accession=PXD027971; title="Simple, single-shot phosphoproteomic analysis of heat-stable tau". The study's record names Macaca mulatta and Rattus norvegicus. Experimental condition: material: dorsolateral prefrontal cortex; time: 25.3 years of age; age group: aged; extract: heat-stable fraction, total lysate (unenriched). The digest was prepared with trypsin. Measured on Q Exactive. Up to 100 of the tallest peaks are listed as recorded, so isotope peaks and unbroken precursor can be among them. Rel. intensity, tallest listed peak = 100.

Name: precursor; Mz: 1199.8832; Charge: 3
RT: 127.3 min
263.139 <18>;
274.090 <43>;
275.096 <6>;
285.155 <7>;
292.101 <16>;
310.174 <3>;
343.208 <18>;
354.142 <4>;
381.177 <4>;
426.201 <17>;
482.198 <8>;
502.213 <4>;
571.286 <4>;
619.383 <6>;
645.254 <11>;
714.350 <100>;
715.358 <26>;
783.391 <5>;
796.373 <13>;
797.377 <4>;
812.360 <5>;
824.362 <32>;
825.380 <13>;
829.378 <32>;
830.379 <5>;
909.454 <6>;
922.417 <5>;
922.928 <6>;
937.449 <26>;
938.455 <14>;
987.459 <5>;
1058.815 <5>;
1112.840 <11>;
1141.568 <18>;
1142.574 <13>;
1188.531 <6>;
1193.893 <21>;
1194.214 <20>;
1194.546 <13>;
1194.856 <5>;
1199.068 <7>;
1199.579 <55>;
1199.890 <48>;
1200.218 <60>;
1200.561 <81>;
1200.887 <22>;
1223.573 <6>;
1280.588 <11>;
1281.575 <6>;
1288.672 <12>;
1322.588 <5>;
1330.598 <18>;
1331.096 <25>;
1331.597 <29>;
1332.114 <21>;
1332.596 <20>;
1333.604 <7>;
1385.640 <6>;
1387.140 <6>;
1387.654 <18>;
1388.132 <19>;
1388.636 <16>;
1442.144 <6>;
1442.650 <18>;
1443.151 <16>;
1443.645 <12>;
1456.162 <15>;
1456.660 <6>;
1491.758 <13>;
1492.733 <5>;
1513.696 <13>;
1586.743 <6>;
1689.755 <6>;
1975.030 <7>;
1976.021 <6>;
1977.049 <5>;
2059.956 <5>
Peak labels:
mz,ion
263.14,b2
343.21,y3
426.20,b3
714.35,y7
715.36,y7 iso1
796.37,a6
797.38,a6 iso1
812.36,y8-NH3
824.36,b6
829.38,y8
830.38,y8 iso1
909.45,a7
922.42,y19++
937.45,b7
938.46,b7 iso1
1193.89,p-NH3+++
1223.57,b10
1330.60,y26++
1331.10,y26++ iso1
1331.60,y26++ iso2
1387.14,y27++
1442.14,b26++
1442.65,b26++ iso1
1443.15,b26++ iso2
1443.65,b26++ iso3
Proposed peptide: VYYFNHITNASQWERPSGNSSSGGKN(deam)GQGEPAR isolated at M+1 (confidence 90%)
PTMs: deamidation on N26
Calculated monoisotopic mass: 3595.6465 Da
Share of listed intensity explained: 39%
Backbone bonds with an ion: 9 of 32
Neutral mass: 3596.628 Da (M+1 peak)